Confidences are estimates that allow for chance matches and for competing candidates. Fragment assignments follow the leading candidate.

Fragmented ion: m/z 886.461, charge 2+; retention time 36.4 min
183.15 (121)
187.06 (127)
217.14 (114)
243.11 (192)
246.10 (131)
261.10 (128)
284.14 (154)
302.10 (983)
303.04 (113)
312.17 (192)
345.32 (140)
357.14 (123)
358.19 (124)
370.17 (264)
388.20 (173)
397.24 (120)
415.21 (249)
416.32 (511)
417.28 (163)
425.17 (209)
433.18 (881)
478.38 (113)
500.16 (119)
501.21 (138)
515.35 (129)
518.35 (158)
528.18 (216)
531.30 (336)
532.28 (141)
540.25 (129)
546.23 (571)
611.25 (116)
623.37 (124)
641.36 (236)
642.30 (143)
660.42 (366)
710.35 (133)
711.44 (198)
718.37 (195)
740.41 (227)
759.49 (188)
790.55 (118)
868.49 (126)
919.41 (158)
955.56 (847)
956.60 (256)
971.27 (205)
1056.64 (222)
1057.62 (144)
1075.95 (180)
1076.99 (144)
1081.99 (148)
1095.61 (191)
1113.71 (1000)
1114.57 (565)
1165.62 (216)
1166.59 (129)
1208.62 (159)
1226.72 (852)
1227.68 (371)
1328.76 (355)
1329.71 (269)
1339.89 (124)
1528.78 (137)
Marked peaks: {"1113.71": "y11", "302.10": "b3", "433.18": "b4", "1226.72": "y12", "955.56": "y9", "546.23": "b5", "1114.57": "y11 iso1", "416.32": "y4", "1227.68": "y12 iso1", "660.42": "y6", "531.30": "y5", "956.60": "y9 iso1", "415.21": "b4-H2O", "641.36": "b6-H2O", "1056.64": "y10", "528.18": "b5-H2O", "759.49": "y7", "417.28": "y4 iso1", "518.35": "a5", "284.14": "b3-H2O", "1057.62": "y10 iso1", "532.28": "y5 iso1", "345.32": "y3", "246.10": "y2", "1339.89": "y13", "478.38": "y9++"}
Best candidate: DGEMIIGTPVVEN[Deamidated]AVVK 95%
PTMs: deamidation on N13 | Intensity explained: 62% | Neutral mass: 1770.907 Da | Order not shown by the fragments: D1-E3, P9-V10, V16-K17

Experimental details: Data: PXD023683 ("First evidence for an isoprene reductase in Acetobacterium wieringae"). The sample: organism: enrichment culture (Acetobacterium wieringae and Comamonas sp.); material: cells; medium: H2/bicarbonate minimal medium; treatment: isoprene; time: 10 days. The sample was digested using trypsin. Acquisition details: instrument Orbitrap Fusion Lumos, fragmentation HCD. MS2 resolution: low (0.5 m/z tolerance).